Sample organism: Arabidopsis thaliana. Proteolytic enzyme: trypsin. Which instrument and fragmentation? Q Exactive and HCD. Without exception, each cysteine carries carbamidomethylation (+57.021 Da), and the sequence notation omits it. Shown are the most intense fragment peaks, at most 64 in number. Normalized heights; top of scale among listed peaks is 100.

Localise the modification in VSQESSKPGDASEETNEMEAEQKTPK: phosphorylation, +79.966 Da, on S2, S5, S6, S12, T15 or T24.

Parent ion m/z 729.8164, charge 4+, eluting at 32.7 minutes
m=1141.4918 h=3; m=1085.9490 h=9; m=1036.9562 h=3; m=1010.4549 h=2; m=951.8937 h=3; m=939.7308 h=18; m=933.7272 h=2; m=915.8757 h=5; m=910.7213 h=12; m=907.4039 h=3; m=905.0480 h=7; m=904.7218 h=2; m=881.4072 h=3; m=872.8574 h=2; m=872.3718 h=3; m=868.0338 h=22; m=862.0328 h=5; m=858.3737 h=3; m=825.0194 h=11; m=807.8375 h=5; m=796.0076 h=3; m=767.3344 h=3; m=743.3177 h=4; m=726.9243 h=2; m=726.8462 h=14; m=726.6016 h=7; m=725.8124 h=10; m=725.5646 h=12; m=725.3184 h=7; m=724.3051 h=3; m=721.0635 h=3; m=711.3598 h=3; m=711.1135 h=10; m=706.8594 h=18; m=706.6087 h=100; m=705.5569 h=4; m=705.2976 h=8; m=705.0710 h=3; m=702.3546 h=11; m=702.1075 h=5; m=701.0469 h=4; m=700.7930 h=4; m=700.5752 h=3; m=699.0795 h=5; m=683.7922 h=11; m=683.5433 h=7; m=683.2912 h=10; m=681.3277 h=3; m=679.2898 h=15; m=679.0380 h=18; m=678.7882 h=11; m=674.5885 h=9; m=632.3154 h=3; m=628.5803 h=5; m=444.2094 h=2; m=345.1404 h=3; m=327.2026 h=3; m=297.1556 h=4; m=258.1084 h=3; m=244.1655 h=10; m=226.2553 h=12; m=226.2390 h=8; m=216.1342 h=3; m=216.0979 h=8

It sits on T24: VSQESSKPGDASEETNEMEAEQKT(ph)PK. Evidence: y5 at 681.3277, y7 at 881.4072 and y8 at 1010.4549. Fits T24. Does not fit T15. y12(2+) at 743.3177, y13(2+) at 807.8375 and y7 at 881.4072 will fit T24 but will not fit S12. ion(s): y13(2+) at 807.8375, y15(2+) at 915.8757 and y19(2+) at 1085.9490 | fits: T24 | does not fit: S6.

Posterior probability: 0.99
Fragment annotation: y2 = 244.1655; y5 = 681.3277; y7 = 881.4072; y8 = 1010.4549; y9 = 1141.4918; y12(2+) = 743.3177; y13(2+) = 807.8375; y15(2+) = 915.8757; y19(2+) = 1085.9490; y19(3+) = 724.3051; y21(3+) = 796.0076; y22(3+) = 825.0194; y23(3+) = 868.0338; y24(3+) = 910.7213; y24(4+) = 683.2912; y25(3+) = 939.7308; b4 = 444.2094; y3-98 = 327.2026; y11-18(2+) = 683.7922; y19-98(2+) = 1036.9562; b3-18 = 297.1556; precursor-18(4+) = 725.3184; precursor-17(4+) = 725.5646; SQE internal = 345.1404; y24(4+) M+1 = 683.5433; precursor-17(4+) M+1 = 725.8124